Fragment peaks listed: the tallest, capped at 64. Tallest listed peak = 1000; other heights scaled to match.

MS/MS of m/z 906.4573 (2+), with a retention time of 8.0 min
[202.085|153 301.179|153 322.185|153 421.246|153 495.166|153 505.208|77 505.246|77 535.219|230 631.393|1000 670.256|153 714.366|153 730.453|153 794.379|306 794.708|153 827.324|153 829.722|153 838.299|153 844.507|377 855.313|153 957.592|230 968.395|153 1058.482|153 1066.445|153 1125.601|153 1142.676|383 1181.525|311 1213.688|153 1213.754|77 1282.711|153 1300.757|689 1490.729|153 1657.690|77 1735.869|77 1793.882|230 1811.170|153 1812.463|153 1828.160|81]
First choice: SNYM(ox)SAGQINVPIVFR
Assignment confidence: confident, 99%
Modifications: oxidation on M4; Precursor mass error: -2.0 ppm; Precursor neutral mass: 1810.900 Da; Order not fixed by the main ion series: S1-N2, Y3-M4, G7-Q8, P12-V14, F15-R16
Peaks accounted for: 322.19: y2, 631.39: y5, 730.45: y6, 844.51: y7, 957.59: y8, 1142.68: y10, 1213.69: y11, 1300.76: y12, 202.09: b2, 670.26: b6, 968.40: b9, 1181.53: b11, 1490.73: b14, 1282.71: y12-H2O, 535.22: b5-CH4SO, 838.30: b8-NH3

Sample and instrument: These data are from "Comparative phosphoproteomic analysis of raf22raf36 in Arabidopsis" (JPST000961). The material is from Arabidopsis thaliana. Enzyme: trypsin. The data come from TripleTOF 5600.